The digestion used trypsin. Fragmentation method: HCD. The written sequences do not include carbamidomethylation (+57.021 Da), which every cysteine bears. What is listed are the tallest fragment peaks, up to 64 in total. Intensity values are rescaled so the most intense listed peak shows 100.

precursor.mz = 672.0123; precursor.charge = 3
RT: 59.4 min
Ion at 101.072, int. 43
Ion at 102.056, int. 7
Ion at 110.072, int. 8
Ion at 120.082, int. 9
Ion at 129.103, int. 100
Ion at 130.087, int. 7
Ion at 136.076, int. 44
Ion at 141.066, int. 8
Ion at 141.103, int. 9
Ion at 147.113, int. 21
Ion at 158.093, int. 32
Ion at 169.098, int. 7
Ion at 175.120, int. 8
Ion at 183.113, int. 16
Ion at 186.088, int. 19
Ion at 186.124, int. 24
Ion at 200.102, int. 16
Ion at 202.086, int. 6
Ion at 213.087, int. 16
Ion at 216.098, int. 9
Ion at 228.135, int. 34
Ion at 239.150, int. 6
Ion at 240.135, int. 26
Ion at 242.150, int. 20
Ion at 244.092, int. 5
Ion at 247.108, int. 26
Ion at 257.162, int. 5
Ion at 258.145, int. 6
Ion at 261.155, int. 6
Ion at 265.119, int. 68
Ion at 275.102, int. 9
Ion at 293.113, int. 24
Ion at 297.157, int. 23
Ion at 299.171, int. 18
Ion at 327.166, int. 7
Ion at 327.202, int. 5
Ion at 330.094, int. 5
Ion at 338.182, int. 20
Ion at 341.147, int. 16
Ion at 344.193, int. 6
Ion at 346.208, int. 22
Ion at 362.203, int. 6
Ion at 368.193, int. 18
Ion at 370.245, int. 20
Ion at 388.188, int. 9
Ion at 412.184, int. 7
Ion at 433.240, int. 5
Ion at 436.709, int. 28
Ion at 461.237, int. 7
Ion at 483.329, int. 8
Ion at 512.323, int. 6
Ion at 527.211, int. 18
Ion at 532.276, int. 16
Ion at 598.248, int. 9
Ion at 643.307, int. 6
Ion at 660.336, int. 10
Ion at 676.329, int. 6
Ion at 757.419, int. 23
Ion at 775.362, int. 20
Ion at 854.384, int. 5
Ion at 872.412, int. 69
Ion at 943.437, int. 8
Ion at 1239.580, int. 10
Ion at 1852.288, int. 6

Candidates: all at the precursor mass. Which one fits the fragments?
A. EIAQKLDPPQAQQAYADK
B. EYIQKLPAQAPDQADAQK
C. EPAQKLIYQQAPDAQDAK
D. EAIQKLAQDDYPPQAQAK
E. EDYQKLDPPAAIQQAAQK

Best fit: B
b and y ion matches: 1 for A, 12 for B, 4 for C, 2 for D and 2 for E.

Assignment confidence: very strong
Marked peaks: immonium Q at 101.072; a1 at 102.056; y1-18 at 129.103; y1-17 at 130.087; immonium Y at 136.076; y1 at 147.113; y2-18 at 257.162; y2-17 at 258.145; a2 at 265.119; b2-18 at 275.102; b2 at 293.113; int(PAQ) at 297.157; int(PDQ) at 341.147; y3 at 346.208; int(PAQA) at 368.193; int(IQK) at 370.245; y7(2+) at 388.188; int(QAPD) at 412.184; y8(2+) at 436.709; y4 at 461.237; int(IQKL) at 483.329; int(PDQAD) at 527.211; y5 at 532.276; int(PDQADA) at 598.248; y6-17 at 643.307; y6 at 660.336; b6-18 at 757.419; y7 at 775.362; y8-18 at 854.384; y8 at 872.412; y9 at 943.437; y12 at 1239.580